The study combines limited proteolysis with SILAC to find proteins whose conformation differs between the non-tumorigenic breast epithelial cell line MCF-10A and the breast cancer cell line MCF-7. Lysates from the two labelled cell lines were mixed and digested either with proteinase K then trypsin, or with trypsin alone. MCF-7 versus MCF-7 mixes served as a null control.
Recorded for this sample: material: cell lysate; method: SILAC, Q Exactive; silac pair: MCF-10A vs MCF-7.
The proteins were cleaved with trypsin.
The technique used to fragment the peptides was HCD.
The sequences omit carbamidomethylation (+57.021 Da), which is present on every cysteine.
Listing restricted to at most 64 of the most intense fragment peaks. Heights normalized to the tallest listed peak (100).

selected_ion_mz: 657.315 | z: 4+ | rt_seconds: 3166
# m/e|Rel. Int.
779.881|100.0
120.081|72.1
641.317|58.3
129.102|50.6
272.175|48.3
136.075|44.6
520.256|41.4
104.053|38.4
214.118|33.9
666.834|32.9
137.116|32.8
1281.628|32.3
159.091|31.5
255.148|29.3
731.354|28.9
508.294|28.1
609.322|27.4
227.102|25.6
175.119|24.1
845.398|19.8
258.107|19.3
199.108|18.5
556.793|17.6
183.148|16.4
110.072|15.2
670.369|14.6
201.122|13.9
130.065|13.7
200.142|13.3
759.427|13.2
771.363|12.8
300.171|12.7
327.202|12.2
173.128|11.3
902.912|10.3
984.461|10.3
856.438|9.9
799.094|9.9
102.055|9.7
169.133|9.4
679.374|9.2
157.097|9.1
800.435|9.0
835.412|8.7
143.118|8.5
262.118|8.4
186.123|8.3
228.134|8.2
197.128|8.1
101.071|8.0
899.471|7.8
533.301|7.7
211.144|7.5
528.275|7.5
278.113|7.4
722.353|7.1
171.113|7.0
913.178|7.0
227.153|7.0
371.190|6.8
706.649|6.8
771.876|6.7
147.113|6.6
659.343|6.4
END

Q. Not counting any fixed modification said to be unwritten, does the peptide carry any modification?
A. No modifications to list.

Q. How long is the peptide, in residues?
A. 22 residues in total.

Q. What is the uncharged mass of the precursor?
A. Evaluating 4 × (m/z − 1.00728) gives 2625.231 Da.

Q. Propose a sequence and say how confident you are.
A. VNIAFNYDMPEDSDTYLHRVAR [99%]

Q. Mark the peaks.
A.
mz,ion
175.119,y_1+
508.294,y_8++
609.322,y_10++
666.834,y_11++
731.354,y_12++
779.881,y_13++
520.256,y_13+++
845.398,y_14++
902.912,y_15++
214.118,b_2+
327.202,b_3+
659.343,b_6+
556.793,y_9-H2O++
722.353,y_12-H2O++
771.363,y_13-NH3++
528.275,b_5-NH3+
186.123,a_2+
143.118,internal VA-CO
171.113,internal VA
199.108,internal PE-CO
227.102,internal PE
228.134,internal NI
262.118,internal FN
278.113,internal NY
102.055,imm(E)
104.053,imm(M)
110.072,imm(H)
120.081,imm(F)
136.075,imm(Y)

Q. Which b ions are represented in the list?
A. b2, b3 and b6.